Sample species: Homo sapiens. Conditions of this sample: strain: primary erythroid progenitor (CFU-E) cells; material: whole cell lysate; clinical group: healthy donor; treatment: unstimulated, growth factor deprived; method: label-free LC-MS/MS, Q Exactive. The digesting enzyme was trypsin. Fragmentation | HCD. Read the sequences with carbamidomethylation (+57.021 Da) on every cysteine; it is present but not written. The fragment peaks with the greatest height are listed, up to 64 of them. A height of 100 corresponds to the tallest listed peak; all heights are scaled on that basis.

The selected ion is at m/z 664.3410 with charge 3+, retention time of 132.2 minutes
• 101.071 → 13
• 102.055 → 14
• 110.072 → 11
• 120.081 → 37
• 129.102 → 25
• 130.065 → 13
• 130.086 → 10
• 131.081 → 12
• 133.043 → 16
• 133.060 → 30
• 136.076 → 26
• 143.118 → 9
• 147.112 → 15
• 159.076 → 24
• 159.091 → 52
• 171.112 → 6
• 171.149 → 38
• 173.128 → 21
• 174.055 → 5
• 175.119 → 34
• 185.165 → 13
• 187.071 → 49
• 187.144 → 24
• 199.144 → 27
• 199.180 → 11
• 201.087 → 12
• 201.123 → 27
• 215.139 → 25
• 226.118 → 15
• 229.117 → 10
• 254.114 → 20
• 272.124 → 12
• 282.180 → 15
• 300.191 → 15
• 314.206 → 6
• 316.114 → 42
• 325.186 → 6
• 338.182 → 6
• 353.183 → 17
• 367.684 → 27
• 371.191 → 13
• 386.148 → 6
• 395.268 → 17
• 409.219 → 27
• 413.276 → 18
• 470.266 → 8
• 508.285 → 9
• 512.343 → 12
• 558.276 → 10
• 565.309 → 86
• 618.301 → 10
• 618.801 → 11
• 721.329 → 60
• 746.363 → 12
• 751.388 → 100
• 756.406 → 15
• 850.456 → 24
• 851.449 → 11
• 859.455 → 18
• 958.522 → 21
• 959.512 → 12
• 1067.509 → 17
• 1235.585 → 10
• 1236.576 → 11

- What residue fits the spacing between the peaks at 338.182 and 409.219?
  With a residue mass of 71.037, alanine (A) matches the gap of 71.037.

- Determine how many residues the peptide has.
  Its length is 18 residues.

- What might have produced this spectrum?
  {"VVTLVEDPAGCVWGVAYR": 0.99}

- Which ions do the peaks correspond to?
  102.055 [imm(E)], 133.043 [imm(C(cam))], 136.076 [imm(Y)], 143.118 [int(VA-CO)], 159.091 [imm(W)], 171.112 [int(VA)], 171.149 [a2], 173.128 [int(VT-CO)], 175.119 [y1], 187.144 [int(TL-CO)], 199.144 [b2], 201.123 [int(VT)], 215.139 [int(TL)], 226.118 [int(PAG)], 229.117 [int(VE)], 282.180 [b3-H2O], 300.191 [b3], 314.206 [int(VTL)], 338.182 [y2], 367.684 [y6-NH3++], 386.148 [int(PAGC)], 395.268 [b4-H2O], 409.219 [y3], 413.276 [b4], 508.285 [y4], 512.343 [b5], 565.309 [y5], 618.301 [y11++], 618.801 [y11++ iso1], 751.388 [y6], 756.406 [b7], 850.456 [y7], 1067.509 [y9]